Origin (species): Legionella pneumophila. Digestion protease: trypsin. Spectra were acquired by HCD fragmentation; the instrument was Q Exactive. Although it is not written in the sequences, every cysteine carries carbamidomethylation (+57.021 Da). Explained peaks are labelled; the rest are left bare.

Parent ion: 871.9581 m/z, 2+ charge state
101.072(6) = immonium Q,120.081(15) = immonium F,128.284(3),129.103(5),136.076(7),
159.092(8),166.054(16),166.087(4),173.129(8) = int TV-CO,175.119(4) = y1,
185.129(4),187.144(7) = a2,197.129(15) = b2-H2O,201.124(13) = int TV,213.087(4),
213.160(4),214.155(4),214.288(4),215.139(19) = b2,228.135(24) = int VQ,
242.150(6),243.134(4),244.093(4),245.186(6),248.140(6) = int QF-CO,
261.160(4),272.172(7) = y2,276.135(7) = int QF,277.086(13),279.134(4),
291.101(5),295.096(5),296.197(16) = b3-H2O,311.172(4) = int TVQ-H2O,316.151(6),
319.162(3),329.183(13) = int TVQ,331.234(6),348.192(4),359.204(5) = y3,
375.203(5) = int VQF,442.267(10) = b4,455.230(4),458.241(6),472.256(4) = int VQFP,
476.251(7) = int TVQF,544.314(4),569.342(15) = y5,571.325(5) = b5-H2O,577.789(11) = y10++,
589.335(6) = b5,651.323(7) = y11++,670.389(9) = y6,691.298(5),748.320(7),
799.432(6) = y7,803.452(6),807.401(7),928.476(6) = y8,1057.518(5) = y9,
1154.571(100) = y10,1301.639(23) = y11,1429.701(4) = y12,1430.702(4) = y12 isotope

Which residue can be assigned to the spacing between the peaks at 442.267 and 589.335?
The spacing comes out at 147.068. That corresponds to phenylalanine (F), residue mass 147.068.

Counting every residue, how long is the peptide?
Length: 15 residues.

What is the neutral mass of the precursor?
The neutral mass is 1741.902 Da, from (m/z − 1.00728) × 2.

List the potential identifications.
  ITVQFPEEQ(deam)TPLSPR 99%

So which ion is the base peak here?
m/z 1154.571 is assigned as y10, that is, the last 10 residues (PEEQTPLSPR), charge 1+.

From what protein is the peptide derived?
NADH-quinone oxidoreductase subunit I (nuoI, Q5ZRU6), residues 36 to 50.

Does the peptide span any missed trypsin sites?
Zero.

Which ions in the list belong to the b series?
b2, b4 and b5.